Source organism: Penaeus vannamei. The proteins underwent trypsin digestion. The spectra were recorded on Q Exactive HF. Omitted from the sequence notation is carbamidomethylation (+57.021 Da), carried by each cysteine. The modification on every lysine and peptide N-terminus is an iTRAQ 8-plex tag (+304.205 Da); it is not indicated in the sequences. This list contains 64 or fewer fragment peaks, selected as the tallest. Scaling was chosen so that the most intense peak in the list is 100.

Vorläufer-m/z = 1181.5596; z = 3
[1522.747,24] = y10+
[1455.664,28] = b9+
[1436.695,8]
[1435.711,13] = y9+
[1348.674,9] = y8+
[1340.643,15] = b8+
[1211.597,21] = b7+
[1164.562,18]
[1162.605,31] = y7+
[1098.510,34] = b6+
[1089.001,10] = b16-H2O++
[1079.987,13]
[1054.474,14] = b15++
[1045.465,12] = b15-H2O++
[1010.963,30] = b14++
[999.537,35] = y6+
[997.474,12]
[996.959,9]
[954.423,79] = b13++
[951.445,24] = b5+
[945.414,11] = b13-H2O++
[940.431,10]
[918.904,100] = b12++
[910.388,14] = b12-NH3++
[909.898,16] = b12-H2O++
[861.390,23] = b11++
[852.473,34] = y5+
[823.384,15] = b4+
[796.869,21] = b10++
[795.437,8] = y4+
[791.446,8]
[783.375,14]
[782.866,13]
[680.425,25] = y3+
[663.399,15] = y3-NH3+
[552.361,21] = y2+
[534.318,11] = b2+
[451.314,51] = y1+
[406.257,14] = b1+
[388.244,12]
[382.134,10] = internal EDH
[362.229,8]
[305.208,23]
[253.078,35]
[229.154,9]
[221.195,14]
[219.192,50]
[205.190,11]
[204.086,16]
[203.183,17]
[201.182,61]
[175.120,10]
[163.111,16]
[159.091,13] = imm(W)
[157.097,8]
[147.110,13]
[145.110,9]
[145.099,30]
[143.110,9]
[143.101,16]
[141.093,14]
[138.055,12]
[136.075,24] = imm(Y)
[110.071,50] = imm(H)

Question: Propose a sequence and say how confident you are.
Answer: TQCEQFIEDHEDAISSWYFGDQTK
Posterior probability: 99%

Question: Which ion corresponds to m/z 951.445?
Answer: The peak at m/z 951.445 comes from b5+, that is, the first 5 residues (TQCEQ), charge 1+.

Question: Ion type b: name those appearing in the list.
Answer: b1, b2, b4, b5, b6, b7, b8, b9, b10, b11, b12, b13, b14 and b15.